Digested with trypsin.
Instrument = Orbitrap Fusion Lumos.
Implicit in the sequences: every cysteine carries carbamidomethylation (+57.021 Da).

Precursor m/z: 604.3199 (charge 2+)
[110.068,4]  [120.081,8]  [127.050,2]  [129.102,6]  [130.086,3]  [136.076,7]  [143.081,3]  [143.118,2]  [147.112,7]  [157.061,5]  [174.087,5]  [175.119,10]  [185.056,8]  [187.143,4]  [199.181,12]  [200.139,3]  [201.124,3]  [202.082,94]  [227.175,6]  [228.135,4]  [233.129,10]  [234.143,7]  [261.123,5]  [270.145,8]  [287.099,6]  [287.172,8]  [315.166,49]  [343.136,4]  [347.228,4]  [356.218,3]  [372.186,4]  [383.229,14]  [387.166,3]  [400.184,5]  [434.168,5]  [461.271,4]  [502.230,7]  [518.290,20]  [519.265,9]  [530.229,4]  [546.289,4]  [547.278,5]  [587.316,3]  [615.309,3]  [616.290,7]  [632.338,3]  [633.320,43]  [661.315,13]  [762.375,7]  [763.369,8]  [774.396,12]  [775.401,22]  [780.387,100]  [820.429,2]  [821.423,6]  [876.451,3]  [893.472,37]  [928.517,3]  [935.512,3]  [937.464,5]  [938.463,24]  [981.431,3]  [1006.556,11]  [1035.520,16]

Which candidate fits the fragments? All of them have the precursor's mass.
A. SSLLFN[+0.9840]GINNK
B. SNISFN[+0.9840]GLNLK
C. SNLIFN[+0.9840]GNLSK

Candidate C.

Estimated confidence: 99%
Peak annotations: y1 +K = 147.11 | y2 +S = 234.14 | y3 +L = 347.23 | y4 +N = 461.27 | y5 +G = 518.29 | y6 +N[+0.9840] = 633.32 | y7 +F = 780.39 | y8 +I = 893.47 | y9 +L = 1006.56 | b2 +SN = 202.08 | b3 +L = 315.17 | y1-H2O = 129.10 | y1-NH3 = 130.09 | y6-H2O = 615.31 | y6-NH3 = 616.29 | y7-H2O = 762.38 | y7-NH3 = 763.37 | y8-NH3 = 876.45 | b2-NH3 = 185.06 | a2 = 174.09 | a3 = 287.17 | internal LI-CO = 199.18 | internal NL-CO = 200.14 | internal LS = 201.12 | internal LI = 227.18 | internal NL = 228.14 | internal N[+0.9840]GN = 287.10 | internal GNLS = 372.19 | internal N[+0.9840]GNL = 400.18 | internal FN[+0.9840]GN = 434.17 | immonium F = 120.08